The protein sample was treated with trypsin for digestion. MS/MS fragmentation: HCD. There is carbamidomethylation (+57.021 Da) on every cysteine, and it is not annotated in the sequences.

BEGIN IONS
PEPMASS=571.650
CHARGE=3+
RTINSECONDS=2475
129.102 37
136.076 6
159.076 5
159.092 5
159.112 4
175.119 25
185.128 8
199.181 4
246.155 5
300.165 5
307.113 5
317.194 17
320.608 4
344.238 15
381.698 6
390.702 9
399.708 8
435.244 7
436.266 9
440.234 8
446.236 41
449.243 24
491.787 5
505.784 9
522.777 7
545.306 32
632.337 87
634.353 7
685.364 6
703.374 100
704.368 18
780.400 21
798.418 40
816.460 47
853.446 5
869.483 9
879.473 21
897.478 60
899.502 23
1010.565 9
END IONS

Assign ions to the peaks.
175.119 is y1+, 246.155 is y2+, 317.194 is y3+, 446.236 is y4+, 545.306 is y5+, 632.337 is y6+, 703.374 is y7+, 816.460 is y8+, 436.266 is b4+, 798.418 is b8+, 399.708 is b8++, 897.478 is b9+, 449.243 is b9++, 1010.565 is b10+, 505.784 is b10++, 634.353 is b13++, 300.165 is y3-NH3+, 685.364 is y7-H2O+, 780.400 is b8-H2O+, 390.702 is b8-H2O++, 879.473 is b9-H2O+, 440.234 is b9-H2O++, 869.483 is a9+, 159.076 is internal-AS, 185.128 is internal-LA

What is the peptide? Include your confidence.
  KGIHSSSTVLASVEAAR, probability 99%

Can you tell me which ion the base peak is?
m/z 703.374 corresponds to y7+, i.e. the last 7 residues (ASVEAAR), charge 1+.